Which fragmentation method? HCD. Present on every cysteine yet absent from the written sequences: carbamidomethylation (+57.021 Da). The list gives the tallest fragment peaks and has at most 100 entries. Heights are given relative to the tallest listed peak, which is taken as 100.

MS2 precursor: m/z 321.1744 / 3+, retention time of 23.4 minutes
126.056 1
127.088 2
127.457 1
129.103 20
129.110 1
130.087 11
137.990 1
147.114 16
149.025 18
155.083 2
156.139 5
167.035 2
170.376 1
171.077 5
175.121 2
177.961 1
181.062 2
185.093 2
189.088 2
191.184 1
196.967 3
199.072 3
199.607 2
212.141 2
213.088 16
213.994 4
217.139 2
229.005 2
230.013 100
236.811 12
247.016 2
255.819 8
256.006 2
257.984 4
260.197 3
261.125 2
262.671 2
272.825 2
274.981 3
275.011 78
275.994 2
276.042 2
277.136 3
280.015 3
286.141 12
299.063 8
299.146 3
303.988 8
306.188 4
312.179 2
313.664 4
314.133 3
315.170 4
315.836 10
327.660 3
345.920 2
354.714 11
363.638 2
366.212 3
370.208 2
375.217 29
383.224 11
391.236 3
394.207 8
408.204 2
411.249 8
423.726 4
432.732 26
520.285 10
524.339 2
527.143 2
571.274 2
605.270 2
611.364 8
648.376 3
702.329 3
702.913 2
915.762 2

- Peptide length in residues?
  8 amino acid residues.

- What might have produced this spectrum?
  PDTKEMLK (confidence 0.99)

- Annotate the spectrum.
  129.10 y1-H2O, 130.09 y1-NH3, 147.11 y1, 185.09 a2, 213.09 b2, 260.20 y2, 277.14 b5-H2O^2+, 286.14 b5^2+, 314.13 b3, 315.17 prec-H2O^3+, 366.21 y6-H2O^2+, 375.22 y6^2+, 391.24 y3, 408.20 b7^2+, 423.73 y7-H2O^2+, 432.73 y7^2+, 520.29 y4, 571.27 b5, 648.38 y5

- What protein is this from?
  Small ribosomal subunit protein eS17 (RPS17, P08708), residues 100 to 107.

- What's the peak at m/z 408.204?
  The annotation at m/z 408.204 is b7^2+, which stands for the first 7 residues (PDTKEML), charge 2+.

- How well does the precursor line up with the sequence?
  The error is +6.6 ppm, given a calculated m/z of 321.1723.

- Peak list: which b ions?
  b2, b3, b5 and b7.